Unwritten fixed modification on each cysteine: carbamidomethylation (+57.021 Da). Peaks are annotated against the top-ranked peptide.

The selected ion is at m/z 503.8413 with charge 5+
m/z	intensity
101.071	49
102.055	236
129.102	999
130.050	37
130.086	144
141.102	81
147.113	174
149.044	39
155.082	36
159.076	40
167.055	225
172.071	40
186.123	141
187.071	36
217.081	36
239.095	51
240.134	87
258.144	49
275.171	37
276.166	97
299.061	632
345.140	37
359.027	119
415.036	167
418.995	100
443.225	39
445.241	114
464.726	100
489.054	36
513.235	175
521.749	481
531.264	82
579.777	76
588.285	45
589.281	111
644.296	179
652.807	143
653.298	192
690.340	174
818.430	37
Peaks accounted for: imm(Q) 101.071; imm(E) 102.055; y1-H2O 129.102; y1-NH3 130.086; y1 147.113; int AD-CO 159.076; int GN 172.071; b2 186.123; int AD 187.071; int TD 217.081; b3-NH3 240.134; y2-NH3 258.144; y2 275.171; int TDQ 345.140; b5 443.225; y8^2+ 445.241; b10^2+ 464.726; b11-NH3^2+ 513.235; b11^2+ 521.749; y10^2+ 531.264; y11-NH3^2+ 579.777; y11^2+ 588.285; y12-NH3^2+ 644.296; y12^2+ 652.807; y6 690.340; y7 818.430
ID: GKADAGKEGNNPAENGDAKTDQAQK as its M+1 isotope
Reliability: leaning, 80%
Competing matches: GKADAGKEGNNPAEN(deam)GDAKTDQAQK - doubtful, 5%
Species: Homo sapiens

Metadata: Origin (species): Homo sapiens. Sample conditions: method: strong cation exchange fractionation; extract: strong cation exchange peptide fraction; fraction: SCX fraction 4. Digestion enzyme: trypsin. Fragmentation method: HCD.